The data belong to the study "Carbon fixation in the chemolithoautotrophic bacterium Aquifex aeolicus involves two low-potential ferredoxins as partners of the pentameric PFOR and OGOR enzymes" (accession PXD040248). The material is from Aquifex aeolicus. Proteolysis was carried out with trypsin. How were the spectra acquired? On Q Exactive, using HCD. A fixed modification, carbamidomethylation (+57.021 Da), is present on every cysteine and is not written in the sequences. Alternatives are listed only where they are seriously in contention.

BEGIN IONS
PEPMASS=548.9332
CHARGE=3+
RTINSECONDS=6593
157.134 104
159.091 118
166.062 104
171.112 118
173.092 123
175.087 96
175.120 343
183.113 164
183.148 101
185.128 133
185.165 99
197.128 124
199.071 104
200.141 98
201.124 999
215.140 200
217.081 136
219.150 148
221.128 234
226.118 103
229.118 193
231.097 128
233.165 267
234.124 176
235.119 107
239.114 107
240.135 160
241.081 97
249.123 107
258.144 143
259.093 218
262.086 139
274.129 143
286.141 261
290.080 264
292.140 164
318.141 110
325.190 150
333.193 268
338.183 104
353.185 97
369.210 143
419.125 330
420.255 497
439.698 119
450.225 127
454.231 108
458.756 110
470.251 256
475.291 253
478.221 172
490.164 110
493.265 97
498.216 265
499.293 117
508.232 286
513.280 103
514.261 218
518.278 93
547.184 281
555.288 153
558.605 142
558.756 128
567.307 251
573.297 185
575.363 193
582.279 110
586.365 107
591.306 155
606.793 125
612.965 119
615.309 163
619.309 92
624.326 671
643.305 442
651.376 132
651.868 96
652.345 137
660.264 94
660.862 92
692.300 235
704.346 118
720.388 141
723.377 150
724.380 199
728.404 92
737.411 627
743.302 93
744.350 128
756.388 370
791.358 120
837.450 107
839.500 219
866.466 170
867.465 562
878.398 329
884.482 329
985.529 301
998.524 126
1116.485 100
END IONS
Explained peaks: 333.193: y2, 470.251: y3, 567.307: y4, 624.326: y5, 737.411: y6, 369.210: y6++, 884.482: y7, 985.529: y8, 493.265: y8++, 290.080: b2, 419.125: b3, 490.164: b4, 547.184: b5, 660.264: b6, 720.388: y6-NH3, 743.302: b7-H2O, 262.086: a2, 292.140: int. GPH, 475.291: int. ITFI, 478.221: int. GPHW, 159.091: W immonium
Proposed peptides:
  CEEAGITFIGPHWK - near certain, 99%
Formula: C75H109N19O21S
Calculated mass: 1643.7766 Da
Precursor mass error: +0.7 ppm
Cleavages seen: 11 of 13
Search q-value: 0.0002
Source protein: Pyruvate carboxylase n-terminal domain (pycB, O67483)
Species: Aquifex aeolicus
Order taken from the database: C1-E2, W13-K14